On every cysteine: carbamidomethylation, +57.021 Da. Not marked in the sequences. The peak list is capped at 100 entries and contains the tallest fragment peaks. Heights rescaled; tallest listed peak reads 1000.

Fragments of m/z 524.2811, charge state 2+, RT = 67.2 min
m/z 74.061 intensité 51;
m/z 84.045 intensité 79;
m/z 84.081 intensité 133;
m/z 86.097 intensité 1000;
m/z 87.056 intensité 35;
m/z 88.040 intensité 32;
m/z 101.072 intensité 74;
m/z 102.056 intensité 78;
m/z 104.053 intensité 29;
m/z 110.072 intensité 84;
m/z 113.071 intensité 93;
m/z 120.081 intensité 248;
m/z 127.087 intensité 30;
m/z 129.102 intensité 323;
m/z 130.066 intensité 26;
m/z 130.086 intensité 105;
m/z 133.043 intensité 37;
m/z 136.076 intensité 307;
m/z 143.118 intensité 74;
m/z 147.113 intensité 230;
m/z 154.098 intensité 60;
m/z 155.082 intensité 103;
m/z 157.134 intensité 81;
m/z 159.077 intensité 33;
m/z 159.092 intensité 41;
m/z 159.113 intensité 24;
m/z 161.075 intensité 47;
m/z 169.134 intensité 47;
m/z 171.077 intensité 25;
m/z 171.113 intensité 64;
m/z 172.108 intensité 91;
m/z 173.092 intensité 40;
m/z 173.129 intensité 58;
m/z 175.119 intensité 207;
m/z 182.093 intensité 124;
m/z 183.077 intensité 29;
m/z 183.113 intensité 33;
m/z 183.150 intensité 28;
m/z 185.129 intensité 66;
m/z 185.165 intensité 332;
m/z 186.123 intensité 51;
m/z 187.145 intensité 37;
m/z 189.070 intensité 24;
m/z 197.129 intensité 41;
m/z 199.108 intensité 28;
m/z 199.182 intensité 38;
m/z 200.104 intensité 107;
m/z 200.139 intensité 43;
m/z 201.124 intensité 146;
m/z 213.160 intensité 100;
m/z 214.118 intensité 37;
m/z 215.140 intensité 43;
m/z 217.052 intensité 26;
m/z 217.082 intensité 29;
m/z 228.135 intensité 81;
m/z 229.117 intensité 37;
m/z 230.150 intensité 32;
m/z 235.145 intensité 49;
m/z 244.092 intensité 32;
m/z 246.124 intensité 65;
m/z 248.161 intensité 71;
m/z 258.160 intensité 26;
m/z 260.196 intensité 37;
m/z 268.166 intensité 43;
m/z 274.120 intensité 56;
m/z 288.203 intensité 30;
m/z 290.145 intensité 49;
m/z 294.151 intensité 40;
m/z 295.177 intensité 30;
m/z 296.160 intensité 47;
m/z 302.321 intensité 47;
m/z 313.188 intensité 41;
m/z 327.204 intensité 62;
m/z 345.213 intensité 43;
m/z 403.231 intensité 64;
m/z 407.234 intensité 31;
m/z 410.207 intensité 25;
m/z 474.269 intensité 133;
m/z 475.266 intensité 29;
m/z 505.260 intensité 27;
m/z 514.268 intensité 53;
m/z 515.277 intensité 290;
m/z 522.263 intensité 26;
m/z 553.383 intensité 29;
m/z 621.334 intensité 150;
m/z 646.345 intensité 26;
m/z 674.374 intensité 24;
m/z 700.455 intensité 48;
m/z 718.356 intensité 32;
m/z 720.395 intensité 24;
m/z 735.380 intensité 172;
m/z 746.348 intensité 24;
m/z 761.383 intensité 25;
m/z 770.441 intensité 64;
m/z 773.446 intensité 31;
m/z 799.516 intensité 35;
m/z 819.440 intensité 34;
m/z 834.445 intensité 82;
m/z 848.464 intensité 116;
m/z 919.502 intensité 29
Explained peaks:
175.119,y1+
290.145,y2+
403.231,y3+
474.269,y4+
621.334,y5+
735.380,y6+
848.464,y7+
919.502,y8+
200.104,b2+
313.188,b3+
718.356,y6-NH3+
182.093,b2-H2O+
183.077,b2-NH3+
295.177,b3-H2O+
296.160,b3-NH3+
410.207,b4-NH3+
101.072,a1+
172.108,a2+
515.277,p-H2O++
84.045,immonium Q-NH3
86.097,immonium L/I
87.056,immonium N
88.040,immonium D
120.081,immonium F
Match: QAINFAIDR
Probability correct: 99%
Mass error: -3.1 ppm
Explained intensity: 41%
Cleavages seen: 8 of 8
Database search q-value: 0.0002

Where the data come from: The proteins underwent trypsin digestion.